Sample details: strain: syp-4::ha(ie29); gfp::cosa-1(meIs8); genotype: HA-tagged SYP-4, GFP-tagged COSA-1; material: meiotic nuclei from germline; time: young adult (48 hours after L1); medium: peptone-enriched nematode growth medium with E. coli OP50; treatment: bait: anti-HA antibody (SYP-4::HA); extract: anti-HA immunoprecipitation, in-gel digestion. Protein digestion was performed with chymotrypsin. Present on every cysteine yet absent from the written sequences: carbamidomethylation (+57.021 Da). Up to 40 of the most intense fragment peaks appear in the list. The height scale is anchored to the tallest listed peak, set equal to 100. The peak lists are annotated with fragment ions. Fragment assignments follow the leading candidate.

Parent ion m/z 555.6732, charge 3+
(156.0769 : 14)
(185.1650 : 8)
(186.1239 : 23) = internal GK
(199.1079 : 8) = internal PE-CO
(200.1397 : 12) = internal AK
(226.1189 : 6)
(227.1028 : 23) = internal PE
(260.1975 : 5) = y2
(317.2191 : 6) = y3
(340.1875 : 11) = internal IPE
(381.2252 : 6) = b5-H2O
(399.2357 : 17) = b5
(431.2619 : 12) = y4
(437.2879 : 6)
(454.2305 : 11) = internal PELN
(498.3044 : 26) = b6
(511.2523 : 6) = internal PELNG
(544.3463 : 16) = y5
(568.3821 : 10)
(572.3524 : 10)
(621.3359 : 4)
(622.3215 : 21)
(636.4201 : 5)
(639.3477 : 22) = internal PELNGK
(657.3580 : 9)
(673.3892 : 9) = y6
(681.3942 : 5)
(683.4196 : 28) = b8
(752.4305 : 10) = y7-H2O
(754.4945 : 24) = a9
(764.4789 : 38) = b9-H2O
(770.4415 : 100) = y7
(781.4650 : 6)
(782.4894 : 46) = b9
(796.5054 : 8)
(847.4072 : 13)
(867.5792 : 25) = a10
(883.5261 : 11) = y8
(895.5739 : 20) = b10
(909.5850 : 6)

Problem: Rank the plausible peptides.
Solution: GAAKAVGKVIPELNGKL
Reliability: 0.99

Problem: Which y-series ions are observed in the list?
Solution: y2, y3, y4, y5, y6, y7 and y8.

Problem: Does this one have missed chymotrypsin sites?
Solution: After L13; 1 in total.

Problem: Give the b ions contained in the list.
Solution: b5, b6, b8, b9 and b10.

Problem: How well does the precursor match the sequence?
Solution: The calculated value is m/z 555.6734, and the resulting error is -0.4 ppm.